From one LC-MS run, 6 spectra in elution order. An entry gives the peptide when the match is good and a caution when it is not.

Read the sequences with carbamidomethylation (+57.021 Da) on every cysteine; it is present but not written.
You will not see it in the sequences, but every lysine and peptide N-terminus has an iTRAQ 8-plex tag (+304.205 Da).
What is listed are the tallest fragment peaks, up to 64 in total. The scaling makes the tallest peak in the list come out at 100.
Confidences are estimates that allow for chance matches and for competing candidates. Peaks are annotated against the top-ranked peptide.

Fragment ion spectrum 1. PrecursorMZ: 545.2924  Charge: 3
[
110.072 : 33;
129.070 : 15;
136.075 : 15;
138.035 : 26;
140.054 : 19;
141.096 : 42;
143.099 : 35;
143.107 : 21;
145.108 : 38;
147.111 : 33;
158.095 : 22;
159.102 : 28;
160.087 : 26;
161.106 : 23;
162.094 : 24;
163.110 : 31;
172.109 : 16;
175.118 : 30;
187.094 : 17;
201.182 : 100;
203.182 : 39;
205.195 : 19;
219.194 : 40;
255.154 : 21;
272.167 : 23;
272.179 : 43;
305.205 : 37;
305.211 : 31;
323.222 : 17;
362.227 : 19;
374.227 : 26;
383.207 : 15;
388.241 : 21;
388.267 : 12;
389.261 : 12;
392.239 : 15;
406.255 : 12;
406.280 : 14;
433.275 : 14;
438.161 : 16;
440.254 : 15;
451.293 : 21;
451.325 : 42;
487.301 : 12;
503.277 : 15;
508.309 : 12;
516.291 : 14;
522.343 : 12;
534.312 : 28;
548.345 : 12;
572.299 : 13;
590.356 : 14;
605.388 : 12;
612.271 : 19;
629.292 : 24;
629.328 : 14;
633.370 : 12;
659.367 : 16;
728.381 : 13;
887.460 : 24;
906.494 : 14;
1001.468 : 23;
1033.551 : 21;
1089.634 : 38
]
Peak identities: 175.118 y1, 272.167 y2, 629.292 y5, 728.381 y6, 1001.468 y9, 406.255 b1, 534.312 b2, 633.370 b3, 906.494 b6, 158.095 y1-NH3, 383.207 y3-H2O, 612.271 y5-NH3, 605.388 a3, 305.211 cleaved tag
Rank 1: TQVDSAVNNEPR
Confidence: 55%
Alternatives: other (45%)

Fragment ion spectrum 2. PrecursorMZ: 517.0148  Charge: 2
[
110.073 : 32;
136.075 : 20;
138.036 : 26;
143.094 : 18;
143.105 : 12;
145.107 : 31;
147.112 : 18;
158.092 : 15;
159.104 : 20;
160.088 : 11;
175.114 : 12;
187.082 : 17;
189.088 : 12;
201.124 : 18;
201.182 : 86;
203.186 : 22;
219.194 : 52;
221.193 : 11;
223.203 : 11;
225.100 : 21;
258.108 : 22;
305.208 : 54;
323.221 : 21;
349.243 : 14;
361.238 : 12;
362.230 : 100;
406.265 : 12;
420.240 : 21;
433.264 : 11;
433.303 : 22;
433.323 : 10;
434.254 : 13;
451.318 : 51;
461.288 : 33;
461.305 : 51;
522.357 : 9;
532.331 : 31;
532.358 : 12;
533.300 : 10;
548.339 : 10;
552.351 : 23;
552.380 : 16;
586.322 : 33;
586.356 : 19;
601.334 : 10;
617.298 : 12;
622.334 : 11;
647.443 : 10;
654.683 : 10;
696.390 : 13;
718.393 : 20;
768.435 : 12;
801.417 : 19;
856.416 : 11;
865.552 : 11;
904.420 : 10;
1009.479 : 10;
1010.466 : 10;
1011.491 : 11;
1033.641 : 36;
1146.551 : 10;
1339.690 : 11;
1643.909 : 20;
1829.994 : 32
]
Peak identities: none
Rank 1: unknown

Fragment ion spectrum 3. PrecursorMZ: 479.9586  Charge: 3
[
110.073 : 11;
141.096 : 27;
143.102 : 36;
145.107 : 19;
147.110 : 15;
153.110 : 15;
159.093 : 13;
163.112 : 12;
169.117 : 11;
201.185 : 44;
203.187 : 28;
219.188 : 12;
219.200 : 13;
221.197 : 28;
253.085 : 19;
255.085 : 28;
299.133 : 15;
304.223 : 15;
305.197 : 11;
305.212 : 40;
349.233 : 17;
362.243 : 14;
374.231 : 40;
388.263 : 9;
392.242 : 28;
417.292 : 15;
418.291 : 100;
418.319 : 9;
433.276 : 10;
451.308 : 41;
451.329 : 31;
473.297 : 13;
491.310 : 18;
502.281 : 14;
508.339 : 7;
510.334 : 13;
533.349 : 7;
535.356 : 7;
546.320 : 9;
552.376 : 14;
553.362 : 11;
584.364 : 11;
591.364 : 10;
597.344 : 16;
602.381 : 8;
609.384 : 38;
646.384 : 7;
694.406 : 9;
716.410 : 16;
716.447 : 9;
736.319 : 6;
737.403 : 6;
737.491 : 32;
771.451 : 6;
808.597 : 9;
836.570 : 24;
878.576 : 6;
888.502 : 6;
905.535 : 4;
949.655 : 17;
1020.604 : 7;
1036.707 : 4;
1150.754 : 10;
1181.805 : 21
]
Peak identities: 552.376 y2, 609.384 y3, 305.197 y3^2, 1020.604 y7, 418.291 b1, 602.381 b3, 716.410 b4, 905.535 y6-H2O, 502.281 y7-NH3^2, 584.364 b3-H2O, 305.212 cleaved tag
Rank 1: IPSNLGTK
Confidence: 50%
Alternatives: other (50%)

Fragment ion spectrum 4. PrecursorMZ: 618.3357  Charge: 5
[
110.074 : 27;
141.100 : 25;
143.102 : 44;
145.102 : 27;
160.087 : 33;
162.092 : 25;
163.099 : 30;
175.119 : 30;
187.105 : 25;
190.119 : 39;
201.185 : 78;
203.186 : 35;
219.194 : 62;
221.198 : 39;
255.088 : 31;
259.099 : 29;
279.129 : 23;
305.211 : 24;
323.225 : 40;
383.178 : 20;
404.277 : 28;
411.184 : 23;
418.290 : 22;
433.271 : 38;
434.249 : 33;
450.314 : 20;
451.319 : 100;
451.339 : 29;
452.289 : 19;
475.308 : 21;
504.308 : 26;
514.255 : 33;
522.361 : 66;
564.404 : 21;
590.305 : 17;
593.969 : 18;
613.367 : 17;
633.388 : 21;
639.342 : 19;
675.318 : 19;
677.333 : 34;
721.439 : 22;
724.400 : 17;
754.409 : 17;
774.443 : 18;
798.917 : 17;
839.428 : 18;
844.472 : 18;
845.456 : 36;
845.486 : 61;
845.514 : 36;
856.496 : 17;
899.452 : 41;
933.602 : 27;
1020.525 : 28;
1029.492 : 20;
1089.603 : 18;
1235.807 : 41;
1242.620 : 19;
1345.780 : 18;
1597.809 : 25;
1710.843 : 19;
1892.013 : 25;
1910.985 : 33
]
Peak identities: 451.319 y1, 522.361 y2, 721.439 y4, 433.271 b1, 504.308 b2, 1597.809 b12, 899.452 b14^2, 1910.985 b15, 633.388 y3-NH3, 724.400 b4-H2O, 613.367 a3, 110.074 imm H, 305.211 cleaved tag
Rank 1: QAHTQANDRAEALSLQLQSAQAK
Confidence: 90%
Alternatives: none
Backbone bonds with an ion: 8 of 22 | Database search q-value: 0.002

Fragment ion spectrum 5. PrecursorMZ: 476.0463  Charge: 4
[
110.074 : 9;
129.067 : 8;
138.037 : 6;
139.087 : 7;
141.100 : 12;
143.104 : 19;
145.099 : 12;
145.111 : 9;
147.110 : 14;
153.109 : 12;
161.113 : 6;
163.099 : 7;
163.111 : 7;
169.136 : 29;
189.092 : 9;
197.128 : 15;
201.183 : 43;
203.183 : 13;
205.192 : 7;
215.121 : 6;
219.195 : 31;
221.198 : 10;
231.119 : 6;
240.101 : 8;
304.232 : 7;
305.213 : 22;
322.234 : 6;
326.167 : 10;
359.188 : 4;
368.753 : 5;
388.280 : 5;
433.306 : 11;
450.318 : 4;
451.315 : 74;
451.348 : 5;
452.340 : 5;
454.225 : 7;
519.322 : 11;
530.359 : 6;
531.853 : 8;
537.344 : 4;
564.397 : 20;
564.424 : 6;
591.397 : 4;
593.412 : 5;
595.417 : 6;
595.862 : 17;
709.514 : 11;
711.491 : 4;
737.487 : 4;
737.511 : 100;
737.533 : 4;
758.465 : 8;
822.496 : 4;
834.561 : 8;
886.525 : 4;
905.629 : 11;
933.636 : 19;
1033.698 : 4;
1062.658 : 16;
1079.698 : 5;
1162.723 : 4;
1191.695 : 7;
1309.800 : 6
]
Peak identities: 451.315 y1, 564.397 y2, 737.511 b1, 834.561 b2, 933.636 b3, 1062.658 b4, 595.862 b5^2, 433.306 y1-H2O, 822.496 y4-NH3, 709.514 a1, 905.629 a3, 326.167 int(PVE), 454.225 int(PVEQ), 305.213 cleaved tag
Rank 1: KPVEQFLK
Confidence: 95%
Alternatives: none
Backbone bonds with an ion: 7 of 7 | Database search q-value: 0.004

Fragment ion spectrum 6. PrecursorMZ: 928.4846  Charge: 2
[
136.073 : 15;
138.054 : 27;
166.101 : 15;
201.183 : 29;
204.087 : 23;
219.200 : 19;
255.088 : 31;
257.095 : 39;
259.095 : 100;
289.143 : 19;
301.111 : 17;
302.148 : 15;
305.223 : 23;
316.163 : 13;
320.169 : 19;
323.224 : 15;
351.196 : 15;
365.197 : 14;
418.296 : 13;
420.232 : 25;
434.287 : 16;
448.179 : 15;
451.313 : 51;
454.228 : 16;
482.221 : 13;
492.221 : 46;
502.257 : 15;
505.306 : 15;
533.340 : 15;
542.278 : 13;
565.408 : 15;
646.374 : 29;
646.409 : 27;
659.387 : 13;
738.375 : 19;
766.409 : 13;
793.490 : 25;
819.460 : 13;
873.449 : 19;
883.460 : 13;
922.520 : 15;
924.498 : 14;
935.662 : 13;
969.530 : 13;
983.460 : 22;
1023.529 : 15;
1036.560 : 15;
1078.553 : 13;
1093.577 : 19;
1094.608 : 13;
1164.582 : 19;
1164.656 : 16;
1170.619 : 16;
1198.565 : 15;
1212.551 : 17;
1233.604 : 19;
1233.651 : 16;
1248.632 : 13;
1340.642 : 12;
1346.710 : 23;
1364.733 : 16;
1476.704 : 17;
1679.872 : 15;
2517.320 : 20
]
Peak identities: none
Rank 1: no reliable match

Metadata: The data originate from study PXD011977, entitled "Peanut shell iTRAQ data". Sampled organism(s): Arachis hypogaea. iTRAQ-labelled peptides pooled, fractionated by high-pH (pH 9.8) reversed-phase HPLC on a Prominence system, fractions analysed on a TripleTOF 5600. Cleaved with trypsin. Recorded on TripleTOF 5600.